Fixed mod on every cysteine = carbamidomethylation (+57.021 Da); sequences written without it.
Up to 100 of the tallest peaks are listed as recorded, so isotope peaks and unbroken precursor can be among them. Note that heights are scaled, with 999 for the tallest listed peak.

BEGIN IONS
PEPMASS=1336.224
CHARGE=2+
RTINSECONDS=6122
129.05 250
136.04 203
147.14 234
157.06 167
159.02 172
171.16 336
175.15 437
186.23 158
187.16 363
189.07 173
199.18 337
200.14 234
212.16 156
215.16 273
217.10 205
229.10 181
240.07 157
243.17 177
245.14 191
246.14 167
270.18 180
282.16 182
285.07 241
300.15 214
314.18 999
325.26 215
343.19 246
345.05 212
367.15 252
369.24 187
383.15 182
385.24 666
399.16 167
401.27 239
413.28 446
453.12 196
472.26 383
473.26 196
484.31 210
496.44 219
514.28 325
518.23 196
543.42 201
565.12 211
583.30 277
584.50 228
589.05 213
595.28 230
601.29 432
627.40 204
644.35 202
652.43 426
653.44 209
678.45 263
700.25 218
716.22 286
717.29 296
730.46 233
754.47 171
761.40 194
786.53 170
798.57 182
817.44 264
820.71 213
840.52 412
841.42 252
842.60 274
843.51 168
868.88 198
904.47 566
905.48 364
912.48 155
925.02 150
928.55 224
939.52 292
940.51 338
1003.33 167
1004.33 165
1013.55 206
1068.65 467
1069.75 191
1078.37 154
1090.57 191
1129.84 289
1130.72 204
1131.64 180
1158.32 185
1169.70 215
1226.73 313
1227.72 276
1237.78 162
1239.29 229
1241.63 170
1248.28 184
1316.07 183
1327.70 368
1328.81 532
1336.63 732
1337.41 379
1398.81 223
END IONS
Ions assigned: a2 at 171.16 | y1 at 175.15 | b2 at 199.18 | y2-H2O at 270.18 | b3 at 314.18 | a4 at 385.24 | y3 at 401.27 | b4 at 413.28 | y4 at 472.26 | b6-H2O at 583.30 | b6 or y5 at 601.29 | b7 at 730.46 | b8 at 817.44 | y7 at 842.60 | y7 isotope at 843.51 | b9-H2O at 912.48 | b10-H2O at 1013.55 | y9 at 1068.65 | y9 isotope at 1069.75 | y10 at 1169.70 | y11 at 1226.73 | y11 isotope at 1227.72 | y13 at 1398.81
Potential peptides:
- VVDVSTESLTIEATGTPEKLEALLR | very high
PTMs: none; Calculated mass: 2670.4327 Da; Bonds covered: 13 of 24; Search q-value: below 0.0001; Protein match: Acetolactate synthase small subunit (ilvH, A0QUX7); Position in protein: 117-141; Residues whose order the peaks leave open: S5-E7, L9-E12, A13-T14, P17-E18, K19-E21

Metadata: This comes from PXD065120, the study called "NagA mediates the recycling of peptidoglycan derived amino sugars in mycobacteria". Taxon: Mycolicibacterium smegmatis. Sample details: material: whole cells; medium: Middlebrook 7H9; time: mid-exponential phase (OD600 0.8); genotype: nagA deletion mutant. Proteolytic enzyme: trypsin. Instrument of acquisition: Orbitrap Fusion. Expect fragment mass errors of up to 0.5 m/z.